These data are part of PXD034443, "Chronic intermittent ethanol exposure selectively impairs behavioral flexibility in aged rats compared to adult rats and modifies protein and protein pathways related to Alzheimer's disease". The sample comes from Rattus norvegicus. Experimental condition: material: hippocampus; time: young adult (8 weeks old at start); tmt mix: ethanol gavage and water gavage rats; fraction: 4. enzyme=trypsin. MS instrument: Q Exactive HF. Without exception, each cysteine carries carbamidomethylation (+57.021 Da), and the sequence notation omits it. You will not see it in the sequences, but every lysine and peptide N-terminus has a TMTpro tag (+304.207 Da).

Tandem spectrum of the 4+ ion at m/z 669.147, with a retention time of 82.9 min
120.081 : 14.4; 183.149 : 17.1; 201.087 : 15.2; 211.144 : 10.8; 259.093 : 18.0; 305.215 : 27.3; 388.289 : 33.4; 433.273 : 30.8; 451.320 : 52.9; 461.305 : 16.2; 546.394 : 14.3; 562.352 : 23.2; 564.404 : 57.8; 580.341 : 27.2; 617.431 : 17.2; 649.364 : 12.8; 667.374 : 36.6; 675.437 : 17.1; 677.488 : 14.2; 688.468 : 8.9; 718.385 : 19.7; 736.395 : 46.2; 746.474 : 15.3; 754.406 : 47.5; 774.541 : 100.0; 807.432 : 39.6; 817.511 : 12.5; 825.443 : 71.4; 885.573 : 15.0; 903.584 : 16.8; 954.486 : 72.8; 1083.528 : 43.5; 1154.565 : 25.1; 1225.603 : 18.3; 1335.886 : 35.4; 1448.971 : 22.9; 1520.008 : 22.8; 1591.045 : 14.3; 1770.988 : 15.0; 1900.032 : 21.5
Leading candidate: QFSSAEEAALKEPIIK, 0.99
Modified residues: only the fixed ones
Organism: Rattus norvegicus
Measured neutral mass: 2672.559 Da
Fragment annotation: imm F at 120.081 | int(PI-CO) at 183.149 | int(AE) at 201.087 | int(PI) at 211.144 | int(EE) at 259.093 | whole tag at 305.215 | b1 at 433.273 | y1 at 451.320 | y2-H2O at 546.394 | int(KE) at 562.352 | y2 at 564.404 | b2 at 580.341 | int(ALK) at 617.431 | b3-H2O at 649.364 | b3 at 667.374 | int(LKE) at 675.437 | y3 at 677.488 | int(AALK) at 688.468 | b4-H2O at 736.395 | int(ALKE) at 746.474 | b4 at 754.406 | y4 at 774.541 | b5-H2O at 807.432 | b5 at 825.443 | y5-H2O at 885.573 | y5 at 903.584 | b6 at 954.486 | b7 at 1083.528 | b8 at 1154.565 | b9 at 1225.603 | y6 at 1335.886 | y7 at 1448.971 | y8 at 1520.008 | y9 at 1591.045 | b11 at 1770.988 | b12 at 1900.032